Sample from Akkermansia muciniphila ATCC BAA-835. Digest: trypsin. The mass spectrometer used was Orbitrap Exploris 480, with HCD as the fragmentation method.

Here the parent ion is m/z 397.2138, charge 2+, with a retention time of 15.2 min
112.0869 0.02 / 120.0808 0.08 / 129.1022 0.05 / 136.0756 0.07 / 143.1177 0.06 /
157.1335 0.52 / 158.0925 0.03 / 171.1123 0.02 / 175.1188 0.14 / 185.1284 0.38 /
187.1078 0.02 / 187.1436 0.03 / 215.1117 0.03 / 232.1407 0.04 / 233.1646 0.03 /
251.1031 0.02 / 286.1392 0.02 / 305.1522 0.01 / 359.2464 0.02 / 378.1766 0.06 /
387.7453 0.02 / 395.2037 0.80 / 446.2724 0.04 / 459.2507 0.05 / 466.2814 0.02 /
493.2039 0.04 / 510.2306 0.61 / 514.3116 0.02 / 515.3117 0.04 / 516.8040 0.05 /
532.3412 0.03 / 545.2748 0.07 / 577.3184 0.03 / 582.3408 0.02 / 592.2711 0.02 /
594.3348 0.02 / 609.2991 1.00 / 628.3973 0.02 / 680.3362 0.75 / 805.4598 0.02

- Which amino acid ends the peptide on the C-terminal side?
  R, that is, arginine.

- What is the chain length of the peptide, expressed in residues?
  Residue count: 7.

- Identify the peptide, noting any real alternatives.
  LAVDYGR
Probability correct: 99%

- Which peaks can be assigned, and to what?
  112.0869 (imm(R-NH3)), 136.0756 (imm(Y)), 143.1177 (internal AV-CO), 157.1335 (a2), 158.0925 (y1-NH3), 171.1123 (internal AV), 175.1188 (y1), 185.1284 (b2), 215.1117 (y2-NH3), 232.1407 (y2), 286.1392 (internal AVD), 305.1522 (y5(2+)), 378.1766 (y3-NH3), 395.2037 (y3), 493.2039 (y4-NH3), 510.2306 (y4), 592.2711 (y5-NH3), 609.2991 (y5), 680.3362 (y6)

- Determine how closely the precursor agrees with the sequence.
  With a calculated m/z of 397.2138, the error comes to +0.1 ppm.

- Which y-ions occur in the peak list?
  y1, y2, y3, y4, y5 and y6.

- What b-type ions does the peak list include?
  b2.